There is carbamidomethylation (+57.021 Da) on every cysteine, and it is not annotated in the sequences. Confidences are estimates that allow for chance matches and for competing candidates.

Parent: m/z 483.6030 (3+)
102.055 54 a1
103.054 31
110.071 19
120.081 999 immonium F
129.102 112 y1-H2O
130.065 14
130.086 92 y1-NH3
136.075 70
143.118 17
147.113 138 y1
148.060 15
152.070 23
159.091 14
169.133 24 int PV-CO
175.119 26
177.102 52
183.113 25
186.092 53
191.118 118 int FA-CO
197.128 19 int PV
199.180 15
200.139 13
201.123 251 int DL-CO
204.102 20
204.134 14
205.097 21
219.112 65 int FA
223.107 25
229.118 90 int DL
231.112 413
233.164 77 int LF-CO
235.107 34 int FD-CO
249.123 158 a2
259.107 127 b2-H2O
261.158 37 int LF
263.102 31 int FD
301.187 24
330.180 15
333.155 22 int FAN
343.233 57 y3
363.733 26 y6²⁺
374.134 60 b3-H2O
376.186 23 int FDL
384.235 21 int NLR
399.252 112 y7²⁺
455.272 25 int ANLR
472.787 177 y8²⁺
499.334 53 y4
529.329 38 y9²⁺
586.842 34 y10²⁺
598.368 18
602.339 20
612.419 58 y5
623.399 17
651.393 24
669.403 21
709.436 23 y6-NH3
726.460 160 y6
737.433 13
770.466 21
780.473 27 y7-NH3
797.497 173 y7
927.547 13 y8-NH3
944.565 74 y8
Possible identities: {"EFDLFANLRPVK": 0.99}
Neutral mass: 1447.787 Da
Stretches of unproven order: E1-F2, P10-V11

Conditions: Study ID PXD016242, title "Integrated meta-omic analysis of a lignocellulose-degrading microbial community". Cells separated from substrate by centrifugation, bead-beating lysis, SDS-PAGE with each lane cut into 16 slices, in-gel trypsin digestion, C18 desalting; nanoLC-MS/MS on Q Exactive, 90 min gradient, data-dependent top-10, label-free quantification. Sample details: organism: SEM1b microbial consortium (Ruminiclostridium thermocellum, Coprothermobacter proteolyticus, Methanothermobacter thermautotrophicus and others); material: cells from culture; medium: spruce cellulose medium; time: 13 h. The digestion used trypsin. Instrument = Q Exactive; fragmentation = HCD.